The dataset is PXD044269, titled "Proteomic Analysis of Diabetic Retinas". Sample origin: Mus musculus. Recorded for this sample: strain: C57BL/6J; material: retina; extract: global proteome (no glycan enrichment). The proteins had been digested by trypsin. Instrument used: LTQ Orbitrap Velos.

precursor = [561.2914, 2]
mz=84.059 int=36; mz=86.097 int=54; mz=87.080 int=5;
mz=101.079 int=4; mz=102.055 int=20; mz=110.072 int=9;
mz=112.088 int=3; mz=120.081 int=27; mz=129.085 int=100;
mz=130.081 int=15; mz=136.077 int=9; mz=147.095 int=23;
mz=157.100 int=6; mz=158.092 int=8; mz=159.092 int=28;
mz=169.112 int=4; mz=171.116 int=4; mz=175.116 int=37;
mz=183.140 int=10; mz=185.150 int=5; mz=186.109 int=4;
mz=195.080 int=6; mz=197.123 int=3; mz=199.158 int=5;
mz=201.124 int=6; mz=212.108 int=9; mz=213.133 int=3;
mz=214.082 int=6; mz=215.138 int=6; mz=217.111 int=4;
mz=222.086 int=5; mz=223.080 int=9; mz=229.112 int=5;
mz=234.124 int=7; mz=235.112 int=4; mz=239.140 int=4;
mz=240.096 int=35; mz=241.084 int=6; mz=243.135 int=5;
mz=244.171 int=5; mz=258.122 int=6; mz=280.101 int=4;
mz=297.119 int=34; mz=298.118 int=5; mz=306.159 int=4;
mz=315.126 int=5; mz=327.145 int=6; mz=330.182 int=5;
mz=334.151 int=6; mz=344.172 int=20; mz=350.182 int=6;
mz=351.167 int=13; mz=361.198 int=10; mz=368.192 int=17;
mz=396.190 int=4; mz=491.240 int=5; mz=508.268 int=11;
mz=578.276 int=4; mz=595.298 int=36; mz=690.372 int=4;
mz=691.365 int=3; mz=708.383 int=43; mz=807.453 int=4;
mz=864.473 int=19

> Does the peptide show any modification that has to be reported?
No, none to report.

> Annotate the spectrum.
175.116: y1 +R
361.198: y2 +W
508.268: y3 +F
595.298: y4 +S
708.383: y5 +L
807.453: y6 +V
864.473: y7 +G
315.126: b3 +EQG
158.092: y1-NH3
344.172: y2-NH3
491.240: y3-NH3
578.276: y4-NH3
690.372: y5-H2O
240.096: b2-H2O
241.084: b2-NH3
297.119: b3-H2O
396.190: b4-H2O
102.055: a1
201.124: internal LS
86.097: immonium L/I
112.088: immonium R-NH3
120.081: immonium F
159.092: immonium W

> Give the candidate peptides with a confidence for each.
{"EQGVLSFWR": 0.99}

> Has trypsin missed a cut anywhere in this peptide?
None were missed.

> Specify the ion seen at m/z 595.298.
Ion y4 is the peak at m/z 595.298: the last 4 residues (SFWR), charge 1+.